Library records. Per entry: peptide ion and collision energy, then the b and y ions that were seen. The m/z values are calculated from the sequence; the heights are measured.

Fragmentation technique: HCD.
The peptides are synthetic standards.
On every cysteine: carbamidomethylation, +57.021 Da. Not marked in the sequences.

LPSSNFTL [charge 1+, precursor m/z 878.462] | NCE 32
132.102 20 y1
211.144 480 b2
233.150 150 y2
298.176 400 b3
380.218 90 y3
385.208 250 b4
494.261 20 y4
499.251 799 b5
646.320 819 b6
747.367 490 b7
765.378 999 y7

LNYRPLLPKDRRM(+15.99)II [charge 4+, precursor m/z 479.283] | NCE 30
228.134 40 b2
274.153 10 b4^2
348.871 50 y8^3
352.715 100 y5^2
379.221 10 b6^2
474.276 10 y7^2
508.645 20 y12^3
522.803 300 y8^2
557.315 30 b13^3
562.999 420 y13^3
579.345 30 y9^2
595.010 20 b14^3
601.014 999 y14^3
684.413 40 y11^2
757.436 60 b6

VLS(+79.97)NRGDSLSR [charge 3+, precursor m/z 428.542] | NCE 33
175.119 709 y1
213.160 120 b2
262.151 220 y2
375.235 120 y3
395.712 140 y7^2
452.733 839 y8^2
462.267 999 y4
577.294 110 y5
634.315 460 y6

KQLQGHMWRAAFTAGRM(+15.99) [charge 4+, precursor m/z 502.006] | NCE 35
166.053 999 y1
225.610 30 y4^2
257.161 40 b2
276.134 30 y5^2
346.696 140 b6^2
379.176 210 y3
389.206 30 b9^3
412.216 20 b7^2
412.885 10 b10^3
436.565 60 b11^3
450.213 280 y4
484.233 130 y12^3
485.587 30 b12^3
498.756 90 y9^2
503.240 60 y13^3
519.270 140 b13^3
545.926 40 y14^3
551.261 200 y5
555.325 50 b5
583.306 50 b9^2
583.621 150 y15^3
591.795 320 y10^2
618.825 10 b10^2
626.307 210 y16^3
654.343 110 b11^2
657.316 470 y11^2
698.329 50 y6
725.845 70 y12^2
727.877 60 b12^2
754.356 180 y13^2
769.366 40 y7
778.401 50 b13^2
818.385 100 y14^2
840.403 20 y8